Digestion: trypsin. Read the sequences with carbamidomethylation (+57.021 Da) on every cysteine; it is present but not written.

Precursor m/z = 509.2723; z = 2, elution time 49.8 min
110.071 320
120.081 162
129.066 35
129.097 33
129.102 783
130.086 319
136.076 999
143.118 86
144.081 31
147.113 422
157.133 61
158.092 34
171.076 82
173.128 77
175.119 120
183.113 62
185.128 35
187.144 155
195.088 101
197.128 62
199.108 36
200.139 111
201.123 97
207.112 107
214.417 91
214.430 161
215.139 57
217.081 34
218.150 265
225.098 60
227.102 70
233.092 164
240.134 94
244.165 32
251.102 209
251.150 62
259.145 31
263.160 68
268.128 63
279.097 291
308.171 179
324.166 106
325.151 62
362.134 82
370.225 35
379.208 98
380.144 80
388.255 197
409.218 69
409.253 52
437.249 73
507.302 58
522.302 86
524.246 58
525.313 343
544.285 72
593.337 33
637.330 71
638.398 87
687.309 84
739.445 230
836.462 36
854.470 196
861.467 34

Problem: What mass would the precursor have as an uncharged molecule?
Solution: 1016.530 Da [(m/z − 1.00728) × 2].

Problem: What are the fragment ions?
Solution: y1 +K (147.11); y2 +A (218.15); y4 +GI (388.26); y5 +H (525.31); y5++ (263.16); y6 +I (638.40); y7 +T (739.45); y7++ (370.23); y8 +D (854.47); b2 +YD (279.10); b3 +T (380.14); b6 +IHG (687.31); y1-H2O (129.10); y1-NH3 (130.09); y2-H2O (200.14); y2-NH3 (201.12); y8-H2O (836.46); b3-H2O (362.13); a2 (251.10); IA-CO internal (157.13); IA internal (185.13); TI-CO internal (187.14); HG internal (195.09); TI-H2O internal (197.13); TI internal (215.14); DT internal (217.08); IH internal (251.15); IHG internal (308.17); HGIA internal (379.21); TIHG internal (409.22); immonium H (110.07); immonium Y (136.08)

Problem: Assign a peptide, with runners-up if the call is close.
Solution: YDTIHGIAK
Certainty: 99%
Other contenders: nothing close

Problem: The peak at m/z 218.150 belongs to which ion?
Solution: m/z: 218.150 | Ion: y2 | Description: the last 2 residues (AK), charge 1+

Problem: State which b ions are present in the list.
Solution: b2, b3 and b6.